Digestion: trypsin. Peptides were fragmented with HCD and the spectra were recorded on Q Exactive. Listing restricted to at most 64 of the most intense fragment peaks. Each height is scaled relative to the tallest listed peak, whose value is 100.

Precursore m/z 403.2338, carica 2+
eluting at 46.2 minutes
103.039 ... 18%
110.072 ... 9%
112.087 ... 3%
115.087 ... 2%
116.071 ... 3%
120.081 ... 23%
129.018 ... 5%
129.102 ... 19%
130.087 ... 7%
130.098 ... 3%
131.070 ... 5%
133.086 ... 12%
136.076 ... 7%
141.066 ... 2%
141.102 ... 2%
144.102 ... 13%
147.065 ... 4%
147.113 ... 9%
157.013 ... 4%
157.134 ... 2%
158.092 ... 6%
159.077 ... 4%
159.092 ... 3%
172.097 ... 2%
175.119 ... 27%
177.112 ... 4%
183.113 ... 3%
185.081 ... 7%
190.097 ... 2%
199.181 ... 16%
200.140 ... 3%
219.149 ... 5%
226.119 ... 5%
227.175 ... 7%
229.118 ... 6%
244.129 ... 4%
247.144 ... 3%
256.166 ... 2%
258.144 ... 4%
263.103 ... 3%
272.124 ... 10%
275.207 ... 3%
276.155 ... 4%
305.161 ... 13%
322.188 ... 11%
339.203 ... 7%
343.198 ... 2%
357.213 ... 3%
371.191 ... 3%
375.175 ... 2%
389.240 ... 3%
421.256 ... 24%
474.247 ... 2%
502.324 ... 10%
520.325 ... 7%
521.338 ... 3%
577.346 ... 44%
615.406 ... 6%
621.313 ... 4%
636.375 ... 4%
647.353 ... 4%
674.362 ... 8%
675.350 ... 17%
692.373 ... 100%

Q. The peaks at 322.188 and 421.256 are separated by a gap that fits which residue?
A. A difference of 99.068 is observed; it matches valine (V), residue mass 99.068.

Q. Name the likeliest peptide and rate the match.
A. LN(+0.98)GVVFR, probability 0.99

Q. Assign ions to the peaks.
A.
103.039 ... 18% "?"
110.072 ... 9% "?"
112.087 ... 3% "imm R-NH3"
115.087 ... 2% "?"
116.071 ... 3% "?"
120.081 ... 23% "imm F"
129.018 ... 5% "?"
129.102 ... 19% "?"
130.087 ... 7% "?"
130.098 ... 3% "?"
131.070 ... 5% "?"
133.086 ... 12% "?"
136.076 ... 7% "?"
141.066 ... 2% "?"
141.102 ... 2% "?"
144.102 ... 13% "?"
147.065 ... 4% "?"
147.113 ... 9% "?"
157.013 ... 4% "?"
157.134 ... 2% "?"
158.092 ... 6% "y1-NH3"
159.077 ... 4% "?"
159.092 ... 3% "?"
172.097 ... 2% "?"
175.119 ... 27% "y1"
177.112 ... 4% "?"
183.113 ... 3% "?"
185.081 ... 7% "?"
190.097 ... 2% "?"
199.181 ... 16% "?"
200.140 ... 3% "?"
219.149 ... 5% "int VF-CO"
226.119 ... 5% "?"
227.175 ... 7% "?"
229.118 ... 6% "b2"
244.129 ... 4% "?"
247.144 ... 3% "int VF"
256.166 ... 2% "int GVV"
258.144 ... 4% "a3"
263.103 ... 3% "?"
272.124 ... 10% "int N(+0.98)GV"
275.207 ... 3% "?"
276.155 ... 4% "?"
305.161 ... 13% "y2-NH3"
322.188 ... 11% "y2"
339.203 ... 7% "?"
343.198 ... 2% "?"
357.213 ... 3% "?"
371.191 ... 3% "int N(+0.98)GVV"
375.175 ... 2% "?"
389.240 ... 3% "?"
421.256 ... 24% "y3"
474.247 ... 2% "?"
502.324 ... 10% "?"
520.325 ... 7% "y4"
521.338 ... 3% "?"
577.346 ... 44% "y5"
615.406 ... 6% "?"
621.313 ... 4% "?"
636.375 ... 4% "?"
647.353 ... 4% "?"
674.362 ... 8% "?"
675.350 ... 17% "y6-NH3"
692.373 ... 100% "y6"

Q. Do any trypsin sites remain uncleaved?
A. Zero missed sites.

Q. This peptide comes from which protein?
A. Probable 26S proteasome non-ATPase regulatory subunit 3 (Rpn3, P25161), residues 71 to 77 (not unique: other genes encoding it, 1).

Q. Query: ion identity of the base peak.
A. The identity of the m/z 692.373 peak is y6: the last 6 residues (NGVVFR), charge 1+.

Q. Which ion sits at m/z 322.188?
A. The peak at m/z 322.188 is the ion y2, which here means the last 2 residues (FR), charge 1+.